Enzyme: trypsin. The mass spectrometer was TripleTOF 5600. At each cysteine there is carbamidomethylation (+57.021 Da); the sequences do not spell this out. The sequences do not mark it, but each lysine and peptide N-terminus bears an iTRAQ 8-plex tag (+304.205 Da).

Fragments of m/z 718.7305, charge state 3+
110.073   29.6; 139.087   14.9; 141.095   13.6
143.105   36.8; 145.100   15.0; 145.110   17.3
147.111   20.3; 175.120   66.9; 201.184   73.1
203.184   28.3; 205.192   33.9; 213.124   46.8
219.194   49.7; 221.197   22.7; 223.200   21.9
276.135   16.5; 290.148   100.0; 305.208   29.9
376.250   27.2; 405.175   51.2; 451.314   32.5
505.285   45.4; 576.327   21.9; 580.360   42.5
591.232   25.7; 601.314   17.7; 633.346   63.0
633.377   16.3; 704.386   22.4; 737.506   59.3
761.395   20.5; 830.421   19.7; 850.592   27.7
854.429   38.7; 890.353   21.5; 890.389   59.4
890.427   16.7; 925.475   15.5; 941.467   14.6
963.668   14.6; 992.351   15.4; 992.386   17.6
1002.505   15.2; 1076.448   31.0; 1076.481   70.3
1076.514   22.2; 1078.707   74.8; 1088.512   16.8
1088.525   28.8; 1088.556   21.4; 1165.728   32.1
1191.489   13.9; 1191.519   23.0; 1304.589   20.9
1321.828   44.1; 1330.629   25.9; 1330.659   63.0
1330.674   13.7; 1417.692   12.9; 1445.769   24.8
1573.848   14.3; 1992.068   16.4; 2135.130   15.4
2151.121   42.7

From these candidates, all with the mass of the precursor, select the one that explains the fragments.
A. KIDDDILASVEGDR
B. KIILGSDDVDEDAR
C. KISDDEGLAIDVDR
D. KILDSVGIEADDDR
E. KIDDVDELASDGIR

Option D. For the b and y ions, the match counts are 6 for A, 7 for B, 6 for C, 15 for D and 5 for E.

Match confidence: 99%
Explained peaks:
y1: 175.120
y2: 290.148
y3: 405.175
y5: 591.232
b1: 737.506
b2: 850.592
y8: 890.389
b3: 963.668
y10: 1076.481
b4: 1078.707
b5: 1165.728
y11: 1191.519
y12: 1304.589
b7: 1321.828
y13: 1417.692